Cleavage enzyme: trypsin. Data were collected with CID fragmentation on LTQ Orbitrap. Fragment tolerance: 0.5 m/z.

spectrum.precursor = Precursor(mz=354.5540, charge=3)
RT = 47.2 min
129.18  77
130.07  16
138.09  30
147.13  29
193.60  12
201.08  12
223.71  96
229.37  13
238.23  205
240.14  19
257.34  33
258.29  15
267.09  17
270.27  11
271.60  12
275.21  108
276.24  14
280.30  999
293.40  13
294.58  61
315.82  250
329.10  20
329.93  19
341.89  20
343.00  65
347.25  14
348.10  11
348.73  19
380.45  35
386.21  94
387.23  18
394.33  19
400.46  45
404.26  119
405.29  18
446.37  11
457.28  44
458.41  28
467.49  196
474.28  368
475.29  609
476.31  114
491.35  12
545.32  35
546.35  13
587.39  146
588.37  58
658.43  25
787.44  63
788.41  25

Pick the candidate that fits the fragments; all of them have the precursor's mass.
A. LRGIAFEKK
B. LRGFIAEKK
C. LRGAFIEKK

B = LRGFIAEKK. A count of matched b and y ions gives 11 for A, 15 for B and 11 for C.

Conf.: 99%
Identified fragments: 475.29 y4, 474.28 b4, 587.39 b5, 404.26 y3, 476.31 y4 isotope, 275.21 y2, 386.21 y3-H2O, 787.44 b7, 138.09 y2++, 147.13 y1, 658.43 b6, 788.41 b7 isotope, 387.23 y3-H2O isotope, 405.29 y3 isotope